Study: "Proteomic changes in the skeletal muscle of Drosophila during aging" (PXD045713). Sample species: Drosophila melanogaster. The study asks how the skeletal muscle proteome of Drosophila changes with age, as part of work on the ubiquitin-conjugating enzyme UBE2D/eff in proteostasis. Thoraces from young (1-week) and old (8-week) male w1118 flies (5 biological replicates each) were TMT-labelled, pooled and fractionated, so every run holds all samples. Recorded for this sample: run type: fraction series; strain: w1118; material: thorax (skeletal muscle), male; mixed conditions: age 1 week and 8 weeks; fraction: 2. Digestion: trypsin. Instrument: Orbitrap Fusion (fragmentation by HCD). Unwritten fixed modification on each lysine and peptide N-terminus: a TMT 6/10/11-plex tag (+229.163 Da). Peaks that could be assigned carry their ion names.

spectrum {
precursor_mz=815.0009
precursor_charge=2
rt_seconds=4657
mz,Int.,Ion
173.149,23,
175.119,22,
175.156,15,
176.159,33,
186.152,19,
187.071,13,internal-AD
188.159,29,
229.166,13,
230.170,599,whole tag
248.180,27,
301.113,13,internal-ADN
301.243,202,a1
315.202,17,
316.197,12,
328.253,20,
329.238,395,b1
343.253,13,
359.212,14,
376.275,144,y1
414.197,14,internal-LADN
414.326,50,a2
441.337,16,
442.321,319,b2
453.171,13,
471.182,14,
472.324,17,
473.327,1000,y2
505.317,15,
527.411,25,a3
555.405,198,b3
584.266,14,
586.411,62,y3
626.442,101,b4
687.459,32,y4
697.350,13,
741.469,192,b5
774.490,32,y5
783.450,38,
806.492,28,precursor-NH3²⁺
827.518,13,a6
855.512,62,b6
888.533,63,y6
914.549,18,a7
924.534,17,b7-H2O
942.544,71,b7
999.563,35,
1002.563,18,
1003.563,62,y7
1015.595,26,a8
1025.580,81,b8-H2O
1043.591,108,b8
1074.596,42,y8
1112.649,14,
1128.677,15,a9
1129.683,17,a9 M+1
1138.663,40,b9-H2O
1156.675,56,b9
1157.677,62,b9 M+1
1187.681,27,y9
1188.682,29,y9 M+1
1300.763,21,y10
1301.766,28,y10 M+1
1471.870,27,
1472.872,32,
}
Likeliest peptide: VILADNSTIPK
How sure: 0.99
Modifications: only the fixed ones
Formula: C68[13C]8H131N15[15N]2O21
Calculated monoisotopic mass: 1627.9915 Da
Error: -2.6 ppm
Bond coverage: 10 of 10
Taxon: Drosophila melanogaster
Measured neutral mass: 1627.987 Da
Stretches of unproven order: none